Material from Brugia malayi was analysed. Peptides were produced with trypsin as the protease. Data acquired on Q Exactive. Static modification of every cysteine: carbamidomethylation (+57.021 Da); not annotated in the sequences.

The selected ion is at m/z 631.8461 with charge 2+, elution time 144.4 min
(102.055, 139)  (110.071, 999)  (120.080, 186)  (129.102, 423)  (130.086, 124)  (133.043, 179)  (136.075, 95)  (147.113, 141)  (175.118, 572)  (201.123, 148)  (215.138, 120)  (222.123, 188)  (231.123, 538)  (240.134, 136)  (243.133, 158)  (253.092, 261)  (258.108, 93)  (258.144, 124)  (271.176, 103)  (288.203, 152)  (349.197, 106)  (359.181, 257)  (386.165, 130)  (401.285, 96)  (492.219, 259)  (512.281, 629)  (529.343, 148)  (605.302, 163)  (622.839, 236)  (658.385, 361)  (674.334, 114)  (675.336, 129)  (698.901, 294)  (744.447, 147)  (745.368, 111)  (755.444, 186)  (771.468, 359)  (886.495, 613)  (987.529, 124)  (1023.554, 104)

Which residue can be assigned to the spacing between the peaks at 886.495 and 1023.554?
The separation is 137.059, consistent with histidine (H) at residue mass 137.059.

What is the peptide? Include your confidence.
1. [Gln->pyro-Glu]-QKHDIEQILR (confident, 99%)

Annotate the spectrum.
175.12: y1; 288.20: y2; 401.29: y3; 529.34: y4; 658.39: y5; 771.47: y6; 886.50: y7; 1023.55: y8; 512.28: y8++; 240.13: b2; 492.22: b4; 605.30: b5; 271.18: y2-NH3; 222.12: b2-H2O; 359.18: b3-H2O; 349.20: a3; 622.84: precursor-H2O++; 215.14: int IE-CO; 243.13: int IE; 253.09: int HD; 258.11: int EQ; 102.06: Imm-E; 110.07: Imm-H

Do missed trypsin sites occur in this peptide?
The chain stayed uncut after K2, which makes 1.

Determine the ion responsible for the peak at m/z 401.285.
m/z 401.285 corresponds to y3, i.e. the last 3 residues (ILR), charge 1+.

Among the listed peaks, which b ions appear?
b2, b4 and b5.

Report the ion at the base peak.
m/z 110.071, ion Imm-H, the immonium ion of histidine.